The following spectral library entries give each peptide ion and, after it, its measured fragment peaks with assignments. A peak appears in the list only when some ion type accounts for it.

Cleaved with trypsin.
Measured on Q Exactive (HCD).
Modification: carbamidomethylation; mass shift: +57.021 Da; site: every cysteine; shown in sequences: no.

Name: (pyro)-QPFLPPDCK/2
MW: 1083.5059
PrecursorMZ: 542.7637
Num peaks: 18
84.045 11 a1
84.081 6 immonium K-NH3
86.097 86 immonium L/I
101.071 5 immonium Q
120.081 100 immonium F
129.102 8 y1-H2O
130.086 3 y1-NH3
147.113 4 y1
181.097 4 a2
183.149 13 int(LP-CO)
209.092 7 b2
211.144 6 int(LP)
307.144 9 y2
308.642 3 y5++
310.140 4 int(PPD)
328.166 5 a3
519.224 5 y4
616.276 16 y5
Assignment confidence: 98%

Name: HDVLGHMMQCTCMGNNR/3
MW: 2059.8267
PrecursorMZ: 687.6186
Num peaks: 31
167.093 7 int(GH-CO)
175.119 16 y1
187.108 7 int(DV-CO)
195.088 11 int(GH)
215.103 10 int(DV)
253.093 57 b2
262.086 6 int(CT)
269.107 6 int(HM)
308.172 9 int(LGH)
326.129 7 int(GHM)
330.167 100 b6++
334.152 14 b3-H2O
352.161 14 b3
395.687 41 b7++
460.227 30 y4
461.203 7 b8++
465.246 8 b4
494.273 8 a5
522.268 41 b5
525.237 13 b9++
561.715 6 y9-H2O++
591.267 19 y5
631.333 11 a6
659.325 30 b6
751.298 22 y6
790.365 8 b7
852.346 22 y7
1012.377 27 y8
1123.407 12 y9-NH3
1140.434 19 y9
1271.474 12 y10
Assignment confidence: 99%